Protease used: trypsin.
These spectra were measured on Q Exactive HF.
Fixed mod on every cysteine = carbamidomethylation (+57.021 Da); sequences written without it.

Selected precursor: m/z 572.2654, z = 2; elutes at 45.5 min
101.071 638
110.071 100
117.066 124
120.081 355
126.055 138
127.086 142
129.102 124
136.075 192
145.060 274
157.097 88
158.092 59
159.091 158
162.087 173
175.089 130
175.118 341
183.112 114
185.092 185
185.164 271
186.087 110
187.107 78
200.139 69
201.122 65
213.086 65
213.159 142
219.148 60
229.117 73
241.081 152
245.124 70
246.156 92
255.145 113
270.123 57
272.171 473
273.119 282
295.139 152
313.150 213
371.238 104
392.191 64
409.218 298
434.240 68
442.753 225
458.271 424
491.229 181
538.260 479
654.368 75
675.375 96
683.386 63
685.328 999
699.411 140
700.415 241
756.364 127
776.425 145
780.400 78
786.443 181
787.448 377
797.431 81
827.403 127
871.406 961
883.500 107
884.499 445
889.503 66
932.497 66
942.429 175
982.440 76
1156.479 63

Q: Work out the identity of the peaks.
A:
- y1, 175.118
- y2, 246.156
- y3, 409.218
- y4, 538.260
- y5, 685.328
- y6, 871.406
- b2, 145.060
- b3, 273.119
- y1-NH3, 158.092
- y3-NH3, 392.191
- y7-NH3, 982.440
- y7-H2O²⁺, 491.229
- a2, 117.066
- a3, 245.124
- int GQ, 186.087
- imm. Q, 101.071
- imm. F, 120.081
- imm. Y, 136.075
- imm. W, 159.091

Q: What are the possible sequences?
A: SGQWFEYAR [confident]

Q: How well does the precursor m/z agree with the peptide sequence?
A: Referenced to the computed m/z of 572.2645, the error is +1.5 ppm.

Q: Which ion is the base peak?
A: m/z 685.328 is y5: the last 5 residues (FEYAR), charge 1+.

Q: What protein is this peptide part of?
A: Copine-3 (LOC116306839, A0A6P8J029, Actinia tenebrosa), residues 38 to 46.

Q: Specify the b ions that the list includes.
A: b2 and b3.